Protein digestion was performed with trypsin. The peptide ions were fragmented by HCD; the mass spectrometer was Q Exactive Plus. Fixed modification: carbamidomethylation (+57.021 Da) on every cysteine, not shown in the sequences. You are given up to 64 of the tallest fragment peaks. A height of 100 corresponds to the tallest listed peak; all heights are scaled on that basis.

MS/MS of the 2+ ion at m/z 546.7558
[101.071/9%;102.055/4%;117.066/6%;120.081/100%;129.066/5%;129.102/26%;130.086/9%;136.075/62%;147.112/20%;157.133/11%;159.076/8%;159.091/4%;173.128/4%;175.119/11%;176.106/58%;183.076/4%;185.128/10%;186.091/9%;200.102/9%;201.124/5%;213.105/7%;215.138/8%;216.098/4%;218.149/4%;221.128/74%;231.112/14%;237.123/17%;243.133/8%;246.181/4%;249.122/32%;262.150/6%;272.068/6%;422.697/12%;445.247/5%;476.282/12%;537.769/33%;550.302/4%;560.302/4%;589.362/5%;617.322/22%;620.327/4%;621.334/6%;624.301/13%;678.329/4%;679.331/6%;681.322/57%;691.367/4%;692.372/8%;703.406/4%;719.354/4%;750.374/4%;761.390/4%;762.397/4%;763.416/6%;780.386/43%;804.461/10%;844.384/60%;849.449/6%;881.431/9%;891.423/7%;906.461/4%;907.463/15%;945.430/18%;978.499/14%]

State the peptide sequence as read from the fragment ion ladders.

The precursor is at m/z 546.7558, its charge is 2+, and its neutral mass is 1091.497 Da.

y series, read from the C-terminus, starting from water plus a proton (19.018):
y1 147.112: +128.094 = K
y2 246.181: +99.069 = V
y? 624.301: +378.120 = a gap, not read here
y? 681.322: +57.021 = G
y? 844.384: +163.062 = Y
y? 945.430: +101.046 = T
From: last y ion; to: whole peptide (MH+); difference: 147.07 = F

Partial sequence: FTYG[gap 378.120]VK.

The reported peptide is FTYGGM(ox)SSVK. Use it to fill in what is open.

Gap 378.120 -> GM(ox)SS (378.121)
Its calculated mass is 1091.496 Da, and the precursor gives 1091.497.

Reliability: confident, 99%
Assignments:
- 120.081: immonium F
- 129.102: y1-H2O
- 130.086: y1-NH3
- 136.075: immonium Y
- 147.112: y1
- 221.128: a2
- 231.112: b2-H2O
- 246.181: y2
- 249.122: b2
- 422.697: y8 2+
- 560.302: y6-CH4SO
- 617.322: y7-CH4SO
- 624.301: y6
- 681.322: y7
- 780.386: y8-CH4SO
- 844.384: y8
- 881.431: y9-CH4SO
- 945.430: y9